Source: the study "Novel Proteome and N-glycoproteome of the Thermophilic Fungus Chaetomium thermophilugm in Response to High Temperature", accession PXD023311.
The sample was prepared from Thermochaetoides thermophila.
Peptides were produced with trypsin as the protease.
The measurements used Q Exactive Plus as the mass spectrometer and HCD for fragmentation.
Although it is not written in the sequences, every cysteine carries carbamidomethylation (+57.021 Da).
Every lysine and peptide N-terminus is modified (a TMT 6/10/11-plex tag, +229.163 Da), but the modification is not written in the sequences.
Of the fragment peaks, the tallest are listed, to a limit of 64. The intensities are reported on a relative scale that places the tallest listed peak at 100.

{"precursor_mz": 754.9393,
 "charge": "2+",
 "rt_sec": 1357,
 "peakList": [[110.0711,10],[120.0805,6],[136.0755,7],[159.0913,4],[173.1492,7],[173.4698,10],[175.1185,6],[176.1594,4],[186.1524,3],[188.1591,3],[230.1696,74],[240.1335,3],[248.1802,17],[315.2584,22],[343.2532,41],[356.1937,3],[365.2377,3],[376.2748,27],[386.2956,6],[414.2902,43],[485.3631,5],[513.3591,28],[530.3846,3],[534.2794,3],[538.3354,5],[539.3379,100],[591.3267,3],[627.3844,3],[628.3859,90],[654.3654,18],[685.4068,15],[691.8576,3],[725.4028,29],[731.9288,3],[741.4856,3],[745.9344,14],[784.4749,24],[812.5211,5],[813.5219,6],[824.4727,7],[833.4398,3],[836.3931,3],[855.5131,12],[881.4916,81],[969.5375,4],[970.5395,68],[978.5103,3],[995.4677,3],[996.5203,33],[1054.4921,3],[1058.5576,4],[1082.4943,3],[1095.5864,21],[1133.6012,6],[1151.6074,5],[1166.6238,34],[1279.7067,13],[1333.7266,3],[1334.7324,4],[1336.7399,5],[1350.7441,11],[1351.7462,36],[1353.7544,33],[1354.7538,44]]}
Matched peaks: 376.2748: y1 +K; 539.3379: y2 +Y; 654.3654: y3 +D; 725.4028: y4 +A; 824.4727: y5 +V; 881.4916: y6 +G; 996.5203: y7 +D; 1095.5864: y8 +V; 1166.6238: y9 +A; 343.2532: b1 +L; 414.2902: b2 +A; 513.3591: b3 +V; 628.3859: b4 +D; 685.4068: b5 +G; 784.4749: b6 +V; 855.5131: b7 +A; 970.5395: b8 +D; 1133.6012: b9 +Y; 978.5103: y7-H2O; 315.2584: a1; 386.2956: a2; 485.3631: a3; 745.9344: parent-H2O++; 136.0755: immonium Y; 230.1696: tag ion
Match: LAVDGVADYK - very high
Calculated monoisotopic mass: 1507.8652 Da | Precursor mass error: -0.8 ppm | Protein: V-type proton ATPase subunit (CTHT_0006530, G0RYF7) | Protein positions: 266-275 | Taxon: Chaetomium thermophilum | Measured neutral mass: 1507.864 Da